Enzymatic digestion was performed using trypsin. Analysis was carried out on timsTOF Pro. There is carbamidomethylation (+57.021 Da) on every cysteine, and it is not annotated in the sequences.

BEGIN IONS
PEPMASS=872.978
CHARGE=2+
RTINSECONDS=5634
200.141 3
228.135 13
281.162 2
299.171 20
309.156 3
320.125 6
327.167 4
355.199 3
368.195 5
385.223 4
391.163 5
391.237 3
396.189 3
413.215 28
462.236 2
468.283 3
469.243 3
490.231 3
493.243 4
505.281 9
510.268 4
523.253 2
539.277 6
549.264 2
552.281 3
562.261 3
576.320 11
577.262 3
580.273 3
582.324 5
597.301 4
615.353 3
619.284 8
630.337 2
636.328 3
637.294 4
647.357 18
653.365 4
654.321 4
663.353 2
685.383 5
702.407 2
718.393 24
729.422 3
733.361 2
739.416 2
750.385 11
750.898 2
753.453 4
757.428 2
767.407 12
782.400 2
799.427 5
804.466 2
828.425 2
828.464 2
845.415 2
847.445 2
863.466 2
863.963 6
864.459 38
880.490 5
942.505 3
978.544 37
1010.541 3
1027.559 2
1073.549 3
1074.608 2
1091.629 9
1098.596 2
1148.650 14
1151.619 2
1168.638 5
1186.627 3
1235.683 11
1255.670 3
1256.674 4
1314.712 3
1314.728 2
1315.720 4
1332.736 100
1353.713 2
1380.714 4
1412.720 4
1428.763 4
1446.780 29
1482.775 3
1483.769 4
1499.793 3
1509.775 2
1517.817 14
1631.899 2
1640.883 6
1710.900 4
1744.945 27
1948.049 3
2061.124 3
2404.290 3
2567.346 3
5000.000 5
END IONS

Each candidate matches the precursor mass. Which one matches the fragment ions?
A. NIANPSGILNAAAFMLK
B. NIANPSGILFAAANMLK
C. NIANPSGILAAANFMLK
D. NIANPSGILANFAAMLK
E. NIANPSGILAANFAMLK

Answer: B
Compare the matched b and y ions: 16 for A, 22 for B, 16 for C, 16 for D and 16 for E.

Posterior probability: 0.99
Peak labels:
mz,ion
391.237,y3
505.281,y4
576.320,y5
647.357,y6
718.393,y7
978.544,y9
1091.629,y10
1148.650,y11
1235.683,y12
1332.736,y13
1446.780,y14
1517.817,y15
228.135,b2
299.171,b3
413.215,b4
510.268,b5
597.301,b6
654.321,b7
767.407,b8
880.490,b9
1027.559,b10
1098.596,b11
1074.608,y10-17
1314.728,y13-18
1315.720,y13-17
1428.763,y14-18
1499.793,y15-18
750.898,y15-17^2
281.162,b3-18
396.189,b4-17
493.243,b5-17
580.273,b6-17
637.294,b7-17
750.385,b8-17
863.466,b9-17
1010.541,b10-17
1151.619,b12-18
200.141,a2
385.223,a4
739.416,a8
863.963,precursor-18^2
864.459,precursor-17^2
1744.945,precursor
355.199,PSGI internal
468.283,PSGIL internal
615.353,PSGILF internal